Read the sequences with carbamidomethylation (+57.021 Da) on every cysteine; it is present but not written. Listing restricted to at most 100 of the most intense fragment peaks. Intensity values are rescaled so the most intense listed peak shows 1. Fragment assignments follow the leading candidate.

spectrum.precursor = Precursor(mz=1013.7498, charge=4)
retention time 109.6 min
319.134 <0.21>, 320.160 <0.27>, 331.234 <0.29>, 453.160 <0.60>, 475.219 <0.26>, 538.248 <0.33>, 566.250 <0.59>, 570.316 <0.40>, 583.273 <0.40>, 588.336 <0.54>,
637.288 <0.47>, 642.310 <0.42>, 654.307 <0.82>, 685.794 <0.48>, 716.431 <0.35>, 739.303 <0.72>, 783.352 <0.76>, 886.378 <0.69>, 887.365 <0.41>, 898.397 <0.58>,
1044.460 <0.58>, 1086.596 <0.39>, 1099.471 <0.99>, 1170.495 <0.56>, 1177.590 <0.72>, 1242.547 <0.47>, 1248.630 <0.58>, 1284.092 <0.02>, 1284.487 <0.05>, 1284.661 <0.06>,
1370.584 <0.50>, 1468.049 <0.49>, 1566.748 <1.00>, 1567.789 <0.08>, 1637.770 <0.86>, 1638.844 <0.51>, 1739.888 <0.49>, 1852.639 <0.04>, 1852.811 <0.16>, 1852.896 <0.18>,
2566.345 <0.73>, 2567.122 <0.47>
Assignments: {"y3 +LAK": 331.234, "y5 +EQ": 588.336, "y6 +K": 716.431, "b5": 583.273, "b6 +A": 654.307, "b7 +E": 783.352, "b9 +NF": 1044.460, "y5-H2O": 570.316, "b4-NH3": 453.160, "b5-NH3": 566.250, "b6-NH3": 637.288, "b12-NH3": 1370.584}
Best hit: QEPDLAENFQNTVAAAATTVQNTASETYEQLKEQLAK
Confidence: 0.90
Calculated monoisotopic mass: 4050.9658 Da
Precursor mass error: +1.1 ppm
Bond coverage: 7 of 36
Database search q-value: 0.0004
Protein: MSP domain-containing protein (SMACR_05523, A0A8S9A087)
Position in protein: 171-207
Taxon: Sordaria macrospora
Observed mass: 4050.970 Da
Order not shown by the fragments: Q1-L5, N8-F9, Q10-L31, E33-Q34, L35-K37

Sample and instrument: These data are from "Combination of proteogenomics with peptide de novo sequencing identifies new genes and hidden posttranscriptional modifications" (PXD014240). Taxon: Sordaria macrospora. Recorded for this sample: strain: R19027 (wild type); genotype: wild type; genome: PRJNA391581; material: mycelium; time: 7 days; medium: BMM liquid medium; method: trypsin digestion, pH 8. The peptides result from digestion with trypsin.